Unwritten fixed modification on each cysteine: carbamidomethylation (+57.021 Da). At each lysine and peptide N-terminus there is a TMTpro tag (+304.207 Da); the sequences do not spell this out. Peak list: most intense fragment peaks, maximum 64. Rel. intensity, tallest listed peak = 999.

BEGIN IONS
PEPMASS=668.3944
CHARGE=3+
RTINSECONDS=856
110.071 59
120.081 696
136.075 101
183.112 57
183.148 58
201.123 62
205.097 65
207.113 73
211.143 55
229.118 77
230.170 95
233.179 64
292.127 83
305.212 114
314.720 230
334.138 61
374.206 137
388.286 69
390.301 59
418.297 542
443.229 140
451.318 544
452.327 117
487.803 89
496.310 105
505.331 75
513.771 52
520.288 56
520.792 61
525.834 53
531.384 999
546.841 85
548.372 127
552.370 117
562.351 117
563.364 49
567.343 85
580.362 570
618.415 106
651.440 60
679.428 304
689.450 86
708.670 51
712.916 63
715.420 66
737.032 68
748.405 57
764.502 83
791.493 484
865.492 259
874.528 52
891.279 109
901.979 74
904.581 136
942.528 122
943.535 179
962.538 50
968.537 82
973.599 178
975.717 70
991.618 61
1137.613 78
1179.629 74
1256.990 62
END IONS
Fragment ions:
451.318  y1 +K
580.362  y2 +E
679.428  y3 +V
865.492  y5 +GE
418.297  b1 +I
531.384  b2 +I
791.493  b4 +PY
904.581  b5 +L
991.618  b6 +S
562.351  y2-H2O
973.599  b6-H2O
390.301  a1
183.112  int LS-H2O
183.148  int IP-CO
201.123  int LS
205.097  int FG
211.143  int IP
229.118  int EV
292.127  int SFG
334.138  int FGE
374.206  int IPY
120.081  immonium F
136.075  immonium Y
305.212  whole tag
Top hit: IIPYLSFGEVEK
Confidence: confident
Mass error: -1.1 ppm; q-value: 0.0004; From protein: E3 ubiquitin-protein ligase UBR4 (UBR4, Q5T4S7); Species: Homo sapiens; Neutral mass: 2002.161 Da; Order not shown by the fragments: P3-Y4, G8-E9

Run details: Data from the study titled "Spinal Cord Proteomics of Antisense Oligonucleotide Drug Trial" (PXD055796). The specimen is from Homo sapiens. Recorded for this sample: run type: fraction series; material: spinal cord tissue; extract: high-pH reversed-phase peptide fraction; fraction: 28. Enzymatic digestion was performed using trypsin. MS/MS on Orbitrap Astral, fragmentation by HCD.